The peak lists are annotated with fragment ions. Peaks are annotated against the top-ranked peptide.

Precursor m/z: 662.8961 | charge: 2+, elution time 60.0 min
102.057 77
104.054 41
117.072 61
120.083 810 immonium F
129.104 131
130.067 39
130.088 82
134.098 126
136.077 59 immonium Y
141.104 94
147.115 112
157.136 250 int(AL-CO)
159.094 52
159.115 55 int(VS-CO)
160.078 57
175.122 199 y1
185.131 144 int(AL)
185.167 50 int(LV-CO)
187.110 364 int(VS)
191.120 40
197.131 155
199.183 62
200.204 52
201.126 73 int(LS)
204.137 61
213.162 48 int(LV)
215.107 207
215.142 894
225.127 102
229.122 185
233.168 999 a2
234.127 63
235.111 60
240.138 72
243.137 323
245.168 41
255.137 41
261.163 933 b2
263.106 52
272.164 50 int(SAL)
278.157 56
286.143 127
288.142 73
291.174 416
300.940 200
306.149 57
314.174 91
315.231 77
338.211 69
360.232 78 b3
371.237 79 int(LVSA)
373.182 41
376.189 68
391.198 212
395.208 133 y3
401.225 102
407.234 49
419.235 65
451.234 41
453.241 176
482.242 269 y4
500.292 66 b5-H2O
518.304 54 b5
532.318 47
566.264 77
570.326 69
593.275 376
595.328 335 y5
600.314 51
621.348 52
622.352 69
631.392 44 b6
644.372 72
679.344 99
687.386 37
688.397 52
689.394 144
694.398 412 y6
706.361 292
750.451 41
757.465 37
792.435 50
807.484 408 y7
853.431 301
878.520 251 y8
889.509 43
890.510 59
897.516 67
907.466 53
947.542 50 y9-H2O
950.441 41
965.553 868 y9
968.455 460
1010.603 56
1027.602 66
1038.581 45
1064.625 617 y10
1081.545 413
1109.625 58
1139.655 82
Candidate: FLVSALVLSGYR (very high)
Modifications: none
Matched intensity: 47%
Bonds covered: 9 of 11
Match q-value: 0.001
Observed mass: 1323.778 Da
Specificity: one end was not made by the enzyme

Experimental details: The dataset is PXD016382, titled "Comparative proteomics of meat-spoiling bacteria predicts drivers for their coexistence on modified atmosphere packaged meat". The sample: material: bacterial cells; medium: meat simulation medium; time: exponential growth phase. Digest: trypsin. Note that the data were acquired on Q Exactive HF-X with HCD fragmentation.